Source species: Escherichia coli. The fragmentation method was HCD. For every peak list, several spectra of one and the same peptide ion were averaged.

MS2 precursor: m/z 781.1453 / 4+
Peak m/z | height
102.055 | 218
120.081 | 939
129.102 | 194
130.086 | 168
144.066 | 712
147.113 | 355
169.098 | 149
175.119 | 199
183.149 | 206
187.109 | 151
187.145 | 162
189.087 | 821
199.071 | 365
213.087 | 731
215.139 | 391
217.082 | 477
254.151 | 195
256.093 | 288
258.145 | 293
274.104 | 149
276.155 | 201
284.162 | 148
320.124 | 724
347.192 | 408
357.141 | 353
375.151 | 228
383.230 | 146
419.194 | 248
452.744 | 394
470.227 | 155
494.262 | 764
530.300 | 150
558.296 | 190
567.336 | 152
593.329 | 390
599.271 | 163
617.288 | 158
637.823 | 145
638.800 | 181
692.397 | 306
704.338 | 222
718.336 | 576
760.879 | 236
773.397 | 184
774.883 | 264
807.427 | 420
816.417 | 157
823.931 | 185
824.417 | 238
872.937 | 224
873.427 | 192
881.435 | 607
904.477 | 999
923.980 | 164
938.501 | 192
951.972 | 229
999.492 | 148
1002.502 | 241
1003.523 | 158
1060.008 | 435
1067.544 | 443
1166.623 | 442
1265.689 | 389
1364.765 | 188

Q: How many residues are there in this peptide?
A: Peptide length = 29 residues.

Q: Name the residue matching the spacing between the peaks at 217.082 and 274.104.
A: The spacing of 57.022 matches glycine (G), whose residue mass is 57.021.

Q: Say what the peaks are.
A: y1 +K at 147.11 | y2 +E at 276.16 | y3 +A at 347.19 | y4 +F at 494.26 | y5 +V at 593.33 | y6 +V at 692.40 | y7 +D at 807.43 | y8 +P at 904.48 | y8^2 at 452.74 | b2 +DT at 217.08 | b3 +G at 274.10 | b4 +T at 375.15 | y1-18 at 129.10 | y1-17 at 130.09 | y2-18 at 258.15 | b2-18 at 199.07 | b3-18 at 256.09 | b4-18 at 357.14 | b5-18 at 470.23 | b6-18 at 599.27 | a2 at 189.09 | internal-AP at 169.10 | internal-TI-28 at 187.15 | internal-PD at 213.09 | internal-TI at 215.14 | internal-PDVVF at 558.30 | imm. E at 102.06 | imm. F at 120.08

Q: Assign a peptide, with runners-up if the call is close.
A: DTGTIEIIAPLSGEIVNIEDVPDVVFAEK, carrying a potassium ion in place of a proton (+37.956 Da) at an undetermined site
Match confidence: confident

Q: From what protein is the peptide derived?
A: PTS system glucose-specific EIIA component (crr, P69783), residues 17 to 45.

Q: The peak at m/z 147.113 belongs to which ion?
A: That's y1 at m/z 147.113, in other words the last residue (K), charge 1+.

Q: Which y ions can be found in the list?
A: y1, y2, y3, y4, y5, y6, y7 and y8.